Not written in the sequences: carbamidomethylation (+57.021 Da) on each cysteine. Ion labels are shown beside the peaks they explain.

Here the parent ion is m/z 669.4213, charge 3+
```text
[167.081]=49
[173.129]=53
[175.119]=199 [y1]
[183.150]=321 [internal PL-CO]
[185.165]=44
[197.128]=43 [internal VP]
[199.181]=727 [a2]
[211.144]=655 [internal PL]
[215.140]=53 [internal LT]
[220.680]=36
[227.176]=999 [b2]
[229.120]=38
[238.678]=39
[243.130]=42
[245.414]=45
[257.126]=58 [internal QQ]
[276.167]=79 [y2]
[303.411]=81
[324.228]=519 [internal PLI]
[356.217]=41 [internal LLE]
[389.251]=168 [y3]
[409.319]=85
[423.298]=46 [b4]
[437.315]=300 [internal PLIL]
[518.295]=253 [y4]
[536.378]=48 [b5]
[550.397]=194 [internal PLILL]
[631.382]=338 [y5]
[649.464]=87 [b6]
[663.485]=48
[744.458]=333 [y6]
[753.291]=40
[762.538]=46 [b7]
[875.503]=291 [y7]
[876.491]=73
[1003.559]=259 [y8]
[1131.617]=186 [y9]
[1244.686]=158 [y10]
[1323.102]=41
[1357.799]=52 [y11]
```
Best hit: ILVPLILLQQMLLELTR
Confidence: 99%
PTMs: none; Elemental formula: C94H168N22O23S; Calculated mass: 2005.2373 Da; Mass error: +2.4 ppm; Share of listed intensity explained: 90%; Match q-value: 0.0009; Organism: Felis catus

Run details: The sample comes from Felis catus. Protease: trypsin. Instrument: Q Exactive HF, HCD.